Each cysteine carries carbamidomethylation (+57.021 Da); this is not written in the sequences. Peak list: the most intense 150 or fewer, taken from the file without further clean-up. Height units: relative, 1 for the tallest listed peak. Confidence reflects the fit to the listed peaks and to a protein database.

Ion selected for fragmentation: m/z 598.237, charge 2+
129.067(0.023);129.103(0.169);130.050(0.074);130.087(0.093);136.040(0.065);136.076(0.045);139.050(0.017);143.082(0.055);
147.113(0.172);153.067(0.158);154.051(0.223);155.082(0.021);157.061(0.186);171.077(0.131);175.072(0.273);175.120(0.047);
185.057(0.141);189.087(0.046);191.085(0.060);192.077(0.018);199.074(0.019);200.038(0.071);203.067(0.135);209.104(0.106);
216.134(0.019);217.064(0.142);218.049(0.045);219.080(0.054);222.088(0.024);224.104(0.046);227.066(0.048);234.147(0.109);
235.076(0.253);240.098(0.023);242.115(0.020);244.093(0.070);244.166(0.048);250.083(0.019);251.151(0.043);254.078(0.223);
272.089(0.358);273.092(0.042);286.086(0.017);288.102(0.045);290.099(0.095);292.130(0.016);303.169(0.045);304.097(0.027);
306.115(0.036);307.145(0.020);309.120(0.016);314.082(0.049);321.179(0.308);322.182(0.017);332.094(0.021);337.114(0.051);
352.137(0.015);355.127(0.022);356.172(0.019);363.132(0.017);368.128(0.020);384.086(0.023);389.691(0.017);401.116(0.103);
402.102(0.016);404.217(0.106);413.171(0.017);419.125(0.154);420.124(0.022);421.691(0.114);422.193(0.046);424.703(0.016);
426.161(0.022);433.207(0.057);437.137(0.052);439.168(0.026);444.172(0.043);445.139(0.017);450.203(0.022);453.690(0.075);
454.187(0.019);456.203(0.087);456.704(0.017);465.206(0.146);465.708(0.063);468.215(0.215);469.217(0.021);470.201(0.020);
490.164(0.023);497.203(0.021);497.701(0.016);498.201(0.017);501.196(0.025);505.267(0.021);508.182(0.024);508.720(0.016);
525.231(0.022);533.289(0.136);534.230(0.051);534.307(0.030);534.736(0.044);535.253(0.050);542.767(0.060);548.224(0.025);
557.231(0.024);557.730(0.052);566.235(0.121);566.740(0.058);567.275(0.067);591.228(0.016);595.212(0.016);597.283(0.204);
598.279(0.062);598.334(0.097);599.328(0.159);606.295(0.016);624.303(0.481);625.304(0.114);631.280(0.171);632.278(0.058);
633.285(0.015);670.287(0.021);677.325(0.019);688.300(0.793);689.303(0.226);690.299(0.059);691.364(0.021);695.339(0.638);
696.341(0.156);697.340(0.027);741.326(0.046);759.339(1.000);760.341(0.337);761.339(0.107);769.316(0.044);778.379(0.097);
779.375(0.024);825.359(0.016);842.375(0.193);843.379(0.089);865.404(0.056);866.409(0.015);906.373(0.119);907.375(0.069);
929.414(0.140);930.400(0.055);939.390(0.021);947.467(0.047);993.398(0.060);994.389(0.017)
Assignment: DSSM(+15.99)AGYM(+15.99)SSK
Estimated confidence: near certain
Modifications: oxidation on M4 and oxidation on M8 | Calculated monoisotopic mass: 1194.4533 Da | Intensity explained: 67% | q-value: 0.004 | Measured neutral mass: 1194.459 Da
Interpreted peaks:
ion	m/z
y7	759.339
y6	688.300
y7-64	695.339
y6-64	624.303
b3-18	272.089
y7 M+1	760.341
y3	321.179
a2	175.072
internal SM(+15.99)	235.076
y6 M+1	689.303
y4	468.215
y8-64	842.375
y1	147.113
y5	631.280
y1-18	129.103
y7-64 M+1	696.341
b4-18	419.125
y9-64^2	465.206
internal SM(+15.99)-18	217.064
b2-18	185.057
b2	203.067
p-64^2	566.235
y8	906.373
y8-64^2	421.691
y6-64 M+1	625.304
y2	234.147
y7 M+2	761.339
y4-64	404.217
b3	290.099
y1-17	130.087
y8-64 M+1	843.379
y8^2	453.690
y8 M+1	907.375
y9-64^2 M+1	465.708
y9	993.398
internal M(+15.99)A-28	191.085
y5 M+1	632.278
p-64^2 M+1	566.740
internal M(+15.99)A	219.080
b4	437.137
y7-18	741.326
y8-64^2 M+1	422.193
internal SM(+15.99)A-18	288.102
y3-18	303.169
imm(Y)	136.076
b5-64	444.172
b3-18 M+1	273.092
internal SM(+15.99)A	306.115
y7-64 M+2	697.340
internal M(+15.99)AGY	439.168
b6-64	501.196
b5-18	490.164
internal AG	129.067
y4-18	450.203
y6-18	670.287
y9^2	497.203
y4 M+1	469.217
internal GYM(+15.99)	368.128
y2-18	216.134
y3 M+1	322.182
y9^2 M+2	498.201
internal SM(+15.99)AG	363.132
y9^2 M+1	497.701
internal AGY	292.130
y5 M+2	633.285

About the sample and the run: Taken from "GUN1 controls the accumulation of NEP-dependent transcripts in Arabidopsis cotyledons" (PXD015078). The origin of the sample is Arabidopsis thaliana. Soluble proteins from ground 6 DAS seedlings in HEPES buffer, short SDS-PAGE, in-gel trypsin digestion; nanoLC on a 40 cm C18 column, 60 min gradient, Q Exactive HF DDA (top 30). Recorded for this sample: strain: Col-0; genotype: wild type; material: seedlings (cotyledons); treatment: lincomycin; time: 6 days after sowing; extract: soluble protein fraction. The proteins underwent trypsin digestion.